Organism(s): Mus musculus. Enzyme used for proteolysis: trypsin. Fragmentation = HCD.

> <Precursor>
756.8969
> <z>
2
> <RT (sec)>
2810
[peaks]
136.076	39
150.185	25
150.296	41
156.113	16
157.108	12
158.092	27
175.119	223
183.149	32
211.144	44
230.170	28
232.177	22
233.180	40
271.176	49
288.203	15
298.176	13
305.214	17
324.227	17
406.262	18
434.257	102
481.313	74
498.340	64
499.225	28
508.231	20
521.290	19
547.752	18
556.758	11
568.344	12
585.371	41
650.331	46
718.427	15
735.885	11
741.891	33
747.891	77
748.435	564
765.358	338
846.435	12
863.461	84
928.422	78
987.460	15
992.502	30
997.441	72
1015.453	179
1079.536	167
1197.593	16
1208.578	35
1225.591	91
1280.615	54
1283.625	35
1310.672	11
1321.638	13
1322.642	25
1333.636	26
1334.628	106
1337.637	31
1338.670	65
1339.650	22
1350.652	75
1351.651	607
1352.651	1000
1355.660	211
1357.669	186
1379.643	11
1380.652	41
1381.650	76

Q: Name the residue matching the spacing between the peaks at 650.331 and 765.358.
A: Subtraction gives 115.027, which matches the residue mass of aspartate (D) (115.027).

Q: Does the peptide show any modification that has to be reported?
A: Yes, the peptide is modified: a TMTpro tag on the N-terminus.

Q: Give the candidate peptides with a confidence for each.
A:
- [+304.2071]-ESEDYSPLIR | high

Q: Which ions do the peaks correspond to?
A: {"y6": 748.435, "b4": 765.358, "y1": 175.119, "b6": 1015.453, "y9": 1079.536, "b1": 434.257, "b8": 1225.591, "y7": 863.461, "b5": 928.422, "prec-H2O++": 747.891, "y4-NH3": 481.313, "b6-H2O": 997.441, "b9": 1338.670, "y4": 498.340, "y2-NH3": 271.176, "b3": 650.331, "internal PL": 211.144, "y5": 585.371, "Y immonium": 136.076, "internal PL-CO": 183.149, "y8": 992.502, "y1-NH3": 158.092, "b2": 521.290, "a1": 406.262, "cleaved tag": 305.214, "internal PLI": 324.227, "a8": 1197.593, "y2": 288.203, "a6": 987.460, "internal SPL": 298.176, "y7-NH3": 846.435, "y5-NH3": 568.344, "y1-H2O": 157.108, "a9": 1310.672}

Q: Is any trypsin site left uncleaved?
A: There are none.

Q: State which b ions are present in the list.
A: b1, b2, b3, b4, b5, b6, b8 and b9.

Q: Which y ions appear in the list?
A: y1, y2, y4, y5, y6, y7, y8 and y9.

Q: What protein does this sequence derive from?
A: Ubiquitin-protein ligase E3A (Ube3a, O08759), residues 137 to 146.